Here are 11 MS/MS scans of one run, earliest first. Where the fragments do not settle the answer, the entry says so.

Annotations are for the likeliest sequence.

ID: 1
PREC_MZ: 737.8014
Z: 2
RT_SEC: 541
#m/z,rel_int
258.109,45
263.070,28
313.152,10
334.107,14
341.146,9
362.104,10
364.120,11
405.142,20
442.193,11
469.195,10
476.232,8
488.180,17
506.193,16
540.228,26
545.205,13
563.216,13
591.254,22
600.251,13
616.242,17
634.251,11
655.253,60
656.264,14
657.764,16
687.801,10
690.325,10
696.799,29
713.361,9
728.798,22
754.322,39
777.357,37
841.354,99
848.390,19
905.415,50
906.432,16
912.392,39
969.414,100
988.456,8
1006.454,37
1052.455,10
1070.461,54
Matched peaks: 469.195 y(3)+; 540.228 y(4)+; 655.253 y(5)+; 754.322 y(6)+; 841.354 y(7)+; 912.392 y(8)+; 969.414 y(9)+; 1070.461 y(10)+; 258.109 b(3)+; 405.142 b(4)+; 506.193 b(5)+; 563.216 b(6)+; 634.251 b(7)+; 1052.455 y(10)-H2O+; 600.251 y(11)-H2O++; 657.764 y(12)-H2O++; 341.146 b(4)-CH4SO+; 442.193 b(5)-CH4SO+; 488.180 b(5)-H2O+; 545.205 b(6)-H2O+; 616.242 b(7)-H2O+; 728.798 parent-H2O++; 263.070 DM[Oxidation] internal; 334.107 ADM[Oxidation] internal; 364.120 DM[Oxidation]T internal
Hits: {"AADM[Oxidation]TGASVDAM[Dioxidation]MR": "45%", "AADM[Oxidation]TGASVDAMM[Dioxidation]R": "45%"}
Neutral mass: 1473.588 Da

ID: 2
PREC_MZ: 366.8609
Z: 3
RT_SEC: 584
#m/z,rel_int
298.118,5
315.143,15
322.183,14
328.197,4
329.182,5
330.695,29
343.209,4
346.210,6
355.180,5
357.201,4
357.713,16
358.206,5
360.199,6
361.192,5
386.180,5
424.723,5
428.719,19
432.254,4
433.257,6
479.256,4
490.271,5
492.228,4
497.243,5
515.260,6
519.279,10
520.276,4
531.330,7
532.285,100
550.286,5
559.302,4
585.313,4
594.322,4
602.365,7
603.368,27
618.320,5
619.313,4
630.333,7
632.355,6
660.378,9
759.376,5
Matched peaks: 559.302 y(5)+; 630.333 y(6)+; 759.376 y(7)+; 428.719 y(8)++; 322.183 b(3)-H2O+; 361.192 parent-NH3+++
Hits: {"NKPEAGHFAK": "80%"}
Neutral mass: 1097.561 Da

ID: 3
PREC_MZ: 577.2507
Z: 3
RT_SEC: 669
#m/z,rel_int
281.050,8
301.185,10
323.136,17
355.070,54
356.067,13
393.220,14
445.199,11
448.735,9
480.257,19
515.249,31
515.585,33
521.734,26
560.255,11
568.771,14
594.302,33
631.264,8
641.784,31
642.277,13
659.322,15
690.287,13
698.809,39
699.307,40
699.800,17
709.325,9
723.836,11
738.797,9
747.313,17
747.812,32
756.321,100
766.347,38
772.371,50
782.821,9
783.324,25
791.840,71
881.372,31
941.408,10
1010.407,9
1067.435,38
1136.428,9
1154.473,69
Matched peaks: 393.220 y(3)+; 480.257 y(4)+; 594.302 y(5)+; 709.325 y(6)+; 766.347 y(7)+; 881.372 y(8)+; 1010.407 y(9)+; 1067.435 y(10)+; 1154.473 y(11)+; 641.784 y(12)++; 698.809 y(13)++; 756.321 y(14)++; 791.840 y(15)++; 1136.428 b(11)+; 690.287 y(13)-NH3++; 747.313 y(14)-H2O++; 747.812 y(14)-NH3++; 782.821 y(15)-H2O++; 783.324 y(15)-NH3++; 699.307 y(13)++ isotope
Hits: {"FAN[Deamidated]NKSGEDGDNSFAR": "75%", "FANN[Deamidated]KSGEDGDNSFAR": "20%"}
Neutral mass: 1728.730 Da

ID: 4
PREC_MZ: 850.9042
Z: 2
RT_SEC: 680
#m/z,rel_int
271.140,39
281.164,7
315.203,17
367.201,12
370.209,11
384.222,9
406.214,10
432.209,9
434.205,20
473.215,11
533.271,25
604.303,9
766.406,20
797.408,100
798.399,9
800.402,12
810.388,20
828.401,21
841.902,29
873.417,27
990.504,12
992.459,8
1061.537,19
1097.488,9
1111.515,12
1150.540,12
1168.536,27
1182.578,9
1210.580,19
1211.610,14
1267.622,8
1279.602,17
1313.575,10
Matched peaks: 873.417 y(8)+; 1097.488 y(10)+; 1168.536 y(11)+; 1267.622 y(12)+; 271.140 b(3)+; 434.205 b(4)+; 533.271 b(5)+; 604.303 b(6)+; 828.401 b(8)+; 1111.515 b(11)+; 1210.580 b(12)+; 473.215 y(4)-H2O+; 992.459 y(9)-H2O+; 1150.540 y(11)-H2O+; 810.388 b(8)-H2O+; 800.402 a(8)+; 841.902 parent-H2O++
Hits: {"AAQYVASHPGEVC[Carbamidomethyl]P[Oxidation]AK": "25%", "AAQYVASHP[Oxidation]GEVC[Carbamidomethyl]PAK": "15%"}
Neutral mass: 1699.794 Da

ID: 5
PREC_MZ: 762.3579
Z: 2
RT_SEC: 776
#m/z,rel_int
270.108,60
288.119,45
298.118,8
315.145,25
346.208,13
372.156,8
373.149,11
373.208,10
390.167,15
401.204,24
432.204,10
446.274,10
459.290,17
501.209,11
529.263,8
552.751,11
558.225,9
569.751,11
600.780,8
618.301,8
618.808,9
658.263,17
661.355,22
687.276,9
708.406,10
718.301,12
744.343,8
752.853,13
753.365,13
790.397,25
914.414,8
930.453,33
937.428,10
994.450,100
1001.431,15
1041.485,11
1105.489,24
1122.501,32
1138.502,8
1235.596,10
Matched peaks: 937.428 y(8)+; 994.450 y(9)+; 1122.501 y(10)+; 1235.596 y(11)+; 618.301 y(11)++; 288.119 b(3)+; 401.204 b(4)+; 529.263 b(5)+; 1105.489 y(10)-NH3+; 552.751 y(10)-H2O++; 270.108 b(3)-H2O+; 373.208 a(4)+; 752.853 parent-H2O++; 618.808 y(11)++ isotope
Hits: {"ASELQGMESDLQSK with an M+1 precursor": "90%"}
Mods: none; Calculated mass: 1521.6981 Da; Intensity explained: 51%; Neutral mass: 1522.701 Da (M+1 peak)

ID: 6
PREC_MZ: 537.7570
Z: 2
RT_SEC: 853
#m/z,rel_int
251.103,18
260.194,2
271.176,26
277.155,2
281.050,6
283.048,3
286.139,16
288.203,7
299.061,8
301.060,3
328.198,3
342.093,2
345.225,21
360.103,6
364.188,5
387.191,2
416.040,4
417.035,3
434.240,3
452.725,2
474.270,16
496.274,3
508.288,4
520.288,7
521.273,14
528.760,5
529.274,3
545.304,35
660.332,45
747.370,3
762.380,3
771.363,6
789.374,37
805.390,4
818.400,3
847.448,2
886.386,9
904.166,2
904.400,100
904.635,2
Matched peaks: 288.203 y(2)+; 345.225 y(3)+; 474.270 y(4)+; 545.304 y(5)+; 660.332 y(6)+; 789.374 y(7)+; 904.400 y(8)+; 286.139 b(3)+; 271.176 y(2)-NH3+; 328.198 y(3)-NH3+; 771.363 y(7)-H2O+; 886.386 y(8)-H2O+; 342.093 N[Deamidated]ED-H2O internal; 360.103 N[Deamidated]ED internal
Hits: {"GLN[Deamidated]EDAEGLR": "99%"}
Mods: deamidation on N3; Calculated mass: 1073.4989 Da; Intensity explained: 74%; Neutral mass: 1073.499 Da

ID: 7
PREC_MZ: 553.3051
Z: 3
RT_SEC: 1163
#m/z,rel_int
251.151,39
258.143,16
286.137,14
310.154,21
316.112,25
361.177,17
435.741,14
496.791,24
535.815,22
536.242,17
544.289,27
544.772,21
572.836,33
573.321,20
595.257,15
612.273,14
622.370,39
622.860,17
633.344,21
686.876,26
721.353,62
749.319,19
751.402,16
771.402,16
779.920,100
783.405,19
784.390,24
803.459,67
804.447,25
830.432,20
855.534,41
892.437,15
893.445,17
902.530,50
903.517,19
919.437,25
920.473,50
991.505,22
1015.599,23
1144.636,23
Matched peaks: 633.344 y(5)+; 803.459 y(7)+; 902.530 y(8)+; 1015.599 y(9)+; 1144.636 y(10)+; 572.836 y(10)++; 622.370 y(11)++; 686.876 y(12)++; 751.402 y(13)++; 779.920 y(14)++; 286.137 b(3)+; 771.402 y(14)-NH3++; 258.143 a(3)+; 316.112 GEE internal
Hits: {"VGEEVEIVGIKE[Carbamidomethyl]TAK": "40%", "VGEEVEIVGIK[Carbamidomethyl]ETAK": "30%"}
Neutral mass: 1656.893 Da

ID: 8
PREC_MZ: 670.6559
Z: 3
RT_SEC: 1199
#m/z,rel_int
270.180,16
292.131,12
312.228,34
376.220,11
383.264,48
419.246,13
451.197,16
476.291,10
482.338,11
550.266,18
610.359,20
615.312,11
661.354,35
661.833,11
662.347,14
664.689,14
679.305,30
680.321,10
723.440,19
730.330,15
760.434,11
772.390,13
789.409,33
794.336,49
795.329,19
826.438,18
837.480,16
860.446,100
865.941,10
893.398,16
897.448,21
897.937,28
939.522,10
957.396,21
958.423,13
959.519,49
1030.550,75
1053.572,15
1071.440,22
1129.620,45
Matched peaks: 957.396 y(7)+; 1071.440 y(8)+; 897.448 y(15)++; 826.438 b(8)+; 939.522 b(9)+; 1053.572 b(10)+; 772.390 b(14)++
Hits: {"SEPIKGDVLNFDEVM[Dioxidation]ER": "35%"}
Neutral mass: 2008.946 Da

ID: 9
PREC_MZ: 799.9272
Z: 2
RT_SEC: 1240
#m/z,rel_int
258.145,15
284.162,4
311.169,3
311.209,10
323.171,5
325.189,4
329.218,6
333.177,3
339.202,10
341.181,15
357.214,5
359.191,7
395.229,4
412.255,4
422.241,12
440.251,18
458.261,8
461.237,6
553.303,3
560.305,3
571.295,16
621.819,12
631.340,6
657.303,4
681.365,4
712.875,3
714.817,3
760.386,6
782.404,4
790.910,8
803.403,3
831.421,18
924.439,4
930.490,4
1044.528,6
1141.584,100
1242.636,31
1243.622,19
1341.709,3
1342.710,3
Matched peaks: 333.177 y(3)+; 461.237 y(4)+; 560.305 y(5)+; 631.340 y(6)+; 760.386 y(7)+; 831.421 y(8)+; 930.490 y(9)+; 1044.528 y(10)+; 1141.584 y(11)+; 571.295 y(11)++; 1242.636 y(12)+; 621.819 y(12)++; 1341.709 y(13)+; 258.145 b(3)+; 357.214 b(4)+; 458.261 b(5)+; 712.875 y(14)-H2O++; 339.202 b(4)-H2O+; 440.251 b(5)-H2O+; 329.218 a(4)+; 790.910 parent-H2O++; 359.191 GTVT internal; 1342.710 y(13)+ isotope
Hits: {"VGTVTPNVAEAVQN[Deamidated]AK": "85%"}
Mods: deamidation on N14; Calculated mass: 1597.8312 Da; Intensity explained: 74%; Neutral mass: 1597.840 Da

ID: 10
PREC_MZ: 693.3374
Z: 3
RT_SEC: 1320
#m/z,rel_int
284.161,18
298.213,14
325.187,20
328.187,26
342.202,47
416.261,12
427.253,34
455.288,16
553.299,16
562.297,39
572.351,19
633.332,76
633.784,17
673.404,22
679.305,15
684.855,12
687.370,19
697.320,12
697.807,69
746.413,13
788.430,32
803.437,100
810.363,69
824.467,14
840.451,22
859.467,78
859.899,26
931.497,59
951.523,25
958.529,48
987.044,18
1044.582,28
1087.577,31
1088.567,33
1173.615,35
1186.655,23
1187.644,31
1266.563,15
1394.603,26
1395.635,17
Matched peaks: 1266.563 b(12)+; 633.784 b(12)++; 1394.603 b(13)+; 697.807 b(13)++; 810.363 b(15)++; 859.899 b(16)++; 342.202 y(3)-H2O+; 325.187 PQV internal; 328.187 VLD internal; 553.299 PQVLD internal
Hits: {"VYAGSEHN[Deamidated]HAAQQPQVLDI": "30%", "VYAGSEHNHAAQ[Deamidated]QPQVLDI": "5%"}
Neutral mass: 2076.990 Da

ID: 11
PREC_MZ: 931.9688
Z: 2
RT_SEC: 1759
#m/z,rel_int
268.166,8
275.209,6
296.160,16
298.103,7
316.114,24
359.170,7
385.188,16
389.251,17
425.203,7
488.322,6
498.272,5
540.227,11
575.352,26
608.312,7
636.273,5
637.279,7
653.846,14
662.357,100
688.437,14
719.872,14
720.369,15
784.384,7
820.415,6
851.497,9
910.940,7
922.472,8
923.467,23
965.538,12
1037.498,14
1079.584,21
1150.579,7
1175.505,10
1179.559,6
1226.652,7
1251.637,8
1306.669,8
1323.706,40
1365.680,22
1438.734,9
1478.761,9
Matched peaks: 275.209 y(2)+; 389.251 y(3)+; 488.322 y(4)+; 575.352 y(5)+; 688.437 y(6)+; 851.497 y(7)+; 965.538 y(8)+; 1079.584 y(9)+; 1226.652 y(10)+; 1323.706 y(11)+; 662.357 y(11)++; 1438.734 y(12)+; 719.872 y(12)++; 784.384 y(13)++; 296.160 b(3)+; 425.203 b(4)+; 540.227 b(5)+; 637.279 b(6)+; 1175.505 b(10)+; 1306.669 y(11)-NH3+; 653.846 y(11)-NH3++; 268.166 a(3)+; 923.467 parent-NH3++; 298.103 AED-H2O internal; 316.114 AED internal; 359.170 PFN internal; 720.369 y(12)++ isotope
Hits: {"Q[Ammonia-loss]LAEDPFNNYLSVNKK": "70%"}
Neutral mass: 1861.923 Da

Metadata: Cleaved with trypsin. How were the spectra acquired? On Orbitrap Exploris 480, using HCD.